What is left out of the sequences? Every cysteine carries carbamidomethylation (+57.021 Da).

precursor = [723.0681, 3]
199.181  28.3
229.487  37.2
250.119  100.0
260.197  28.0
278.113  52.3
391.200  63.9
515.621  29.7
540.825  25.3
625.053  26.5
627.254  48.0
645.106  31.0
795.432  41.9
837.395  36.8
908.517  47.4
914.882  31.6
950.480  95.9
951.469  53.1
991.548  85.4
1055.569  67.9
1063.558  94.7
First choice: DTCIHPLLLLNEDLFLLK
Probability: 90%
Molecular formula: C100H163N23O28S; Calculated mass: 2166.1759 Da; Share of listed intensity explained: 38%; Cleavages seen: 6 of 17; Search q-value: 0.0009; Neutral mass: 2166.182 Da; Stretches of unproven order: D1-H5, P6-L7, N11-L16, L17-K18
Peak labels:
199.181  28.3 unassigned
229.487  37.2 unassigned
250.119  100.0 unassigned
260.197  28.0 y2
278.113  52.3 unassigned
391.200  63.9 unassigned
515.621  29.7 unassigned
540.825  25.3 unassigned
625.053  26.5 unassigned
627.254  48.0 b5
645.106  31.0 unassigned
795.432  41.9 unassigned
837.395  36.8 b7
908.517  47.4 unassigned
914.882  31.6 unassigned
950.480  95.9 b8
951.469  53.1 unassigned
991.548  85.4 y8
1055.569  67.9 unassigned
1063.558  94.7 b9

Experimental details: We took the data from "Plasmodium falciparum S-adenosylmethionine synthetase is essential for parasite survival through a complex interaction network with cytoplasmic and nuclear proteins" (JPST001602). Sample details: organism: Plasmodium falciparum; strain: NF54; extract: streptavidin pull-down of biotinylated proteins; method: nanoLC-MS/MS Orbitrap Exploris 480 DDA positive mode. The peptides come from proteins digested with trypsin. Fragment ions were generated by HCD.